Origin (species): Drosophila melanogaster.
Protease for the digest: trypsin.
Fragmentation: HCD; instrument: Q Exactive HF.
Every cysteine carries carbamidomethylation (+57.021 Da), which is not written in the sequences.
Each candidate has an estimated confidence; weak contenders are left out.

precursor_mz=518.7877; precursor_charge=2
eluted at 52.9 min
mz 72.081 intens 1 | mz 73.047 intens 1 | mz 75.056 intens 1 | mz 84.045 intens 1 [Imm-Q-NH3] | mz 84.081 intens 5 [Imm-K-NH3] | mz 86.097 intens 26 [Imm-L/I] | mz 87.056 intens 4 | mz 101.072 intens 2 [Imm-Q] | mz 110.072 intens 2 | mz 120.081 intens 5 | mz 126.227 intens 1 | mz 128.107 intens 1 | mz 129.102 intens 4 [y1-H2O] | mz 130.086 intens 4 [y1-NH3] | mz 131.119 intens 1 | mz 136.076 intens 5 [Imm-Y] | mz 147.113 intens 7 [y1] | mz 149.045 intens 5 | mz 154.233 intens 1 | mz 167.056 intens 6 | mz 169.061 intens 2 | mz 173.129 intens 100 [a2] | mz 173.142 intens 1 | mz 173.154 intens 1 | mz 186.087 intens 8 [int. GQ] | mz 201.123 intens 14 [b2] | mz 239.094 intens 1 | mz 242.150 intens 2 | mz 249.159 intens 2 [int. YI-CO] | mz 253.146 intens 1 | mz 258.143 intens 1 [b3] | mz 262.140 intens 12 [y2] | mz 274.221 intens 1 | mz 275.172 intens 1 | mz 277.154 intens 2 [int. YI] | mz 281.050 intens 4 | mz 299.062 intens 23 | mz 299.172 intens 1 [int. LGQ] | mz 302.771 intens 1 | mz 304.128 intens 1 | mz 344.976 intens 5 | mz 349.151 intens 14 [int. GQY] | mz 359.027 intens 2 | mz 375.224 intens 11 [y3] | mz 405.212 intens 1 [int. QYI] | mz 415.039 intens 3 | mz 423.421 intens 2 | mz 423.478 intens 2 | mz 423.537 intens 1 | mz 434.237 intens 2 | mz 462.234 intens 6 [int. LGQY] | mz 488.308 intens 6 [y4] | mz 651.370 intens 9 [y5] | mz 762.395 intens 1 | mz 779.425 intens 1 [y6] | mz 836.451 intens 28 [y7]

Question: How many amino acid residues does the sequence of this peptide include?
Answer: It contains 9 residues.

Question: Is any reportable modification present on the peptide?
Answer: No modifications to list.

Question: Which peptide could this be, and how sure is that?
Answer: {"SLGQYILDK": 0.99}